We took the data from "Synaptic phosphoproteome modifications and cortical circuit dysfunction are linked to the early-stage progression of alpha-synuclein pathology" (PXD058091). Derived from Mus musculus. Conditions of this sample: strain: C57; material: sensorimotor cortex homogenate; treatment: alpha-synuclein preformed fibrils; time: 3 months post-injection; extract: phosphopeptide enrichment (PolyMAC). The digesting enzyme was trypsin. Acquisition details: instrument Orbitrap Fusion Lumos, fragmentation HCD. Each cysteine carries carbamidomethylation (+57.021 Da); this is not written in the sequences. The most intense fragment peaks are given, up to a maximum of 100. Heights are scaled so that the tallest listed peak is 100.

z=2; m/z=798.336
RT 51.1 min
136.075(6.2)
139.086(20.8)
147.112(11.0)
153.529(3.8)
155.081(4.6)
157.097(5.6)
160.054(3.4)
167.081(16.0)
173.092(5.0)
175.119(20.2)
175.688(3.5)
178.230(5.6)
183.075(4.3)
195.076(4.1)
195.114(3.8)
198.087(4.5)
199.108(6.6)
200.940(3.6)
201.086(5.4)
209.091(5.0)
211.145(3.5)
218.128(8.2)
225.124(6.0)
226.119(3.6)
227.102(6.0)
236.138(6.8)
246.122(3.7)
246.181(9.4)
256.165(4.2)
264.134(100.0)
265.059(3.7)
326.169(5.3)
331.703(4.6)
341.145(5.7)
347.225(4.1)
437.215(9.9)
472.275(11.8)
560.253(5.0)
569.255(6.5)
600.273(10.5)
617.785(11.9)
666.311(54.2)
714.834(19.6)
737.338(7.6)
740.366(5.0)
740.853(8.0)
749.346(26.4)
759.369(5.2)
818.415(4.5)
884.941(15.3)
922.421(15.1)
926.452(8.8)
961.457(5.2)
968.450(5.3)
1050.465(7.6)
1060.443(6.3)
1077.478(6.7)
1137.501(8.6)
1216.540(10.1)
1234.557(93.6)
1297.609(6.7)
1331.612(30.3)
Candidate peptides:
1. S(ph)PPPSQGQHYFDR (confidence 0.99)
Modifications: phosphorylation on S1; Monoisotopic mass: 1594.6566 Da; Bonds covered: 10 of 12; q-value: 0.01; Source protein: Beta-adducin (Add2, Q9QYB8); Residues: 11-23; Order taken from the database: G7-Q8, F11-D12
Peak labels: imm Y = 136.075, b2-H3PO4+ = 167.081, y1+ = 175.119, PP internal = 195.114, b3-H3PO4+ = 264.134, b2+ = 265.059, y3+ = 437.215, y9-H2O++ = 560.253, y9++ = 569.255, y4+ = 600.273, y10++ = 617.785, y11++ = 666.311, y12++ = 714.834, y5+ = 737.338, precursor-H3PO4++ = 749.346, y7+ = 922.421, y8+ = 1050.465, y9+ = 1137.501, y10-H2O+ = 1216.540, y10+ = 1234.557, y11+ = 1331.612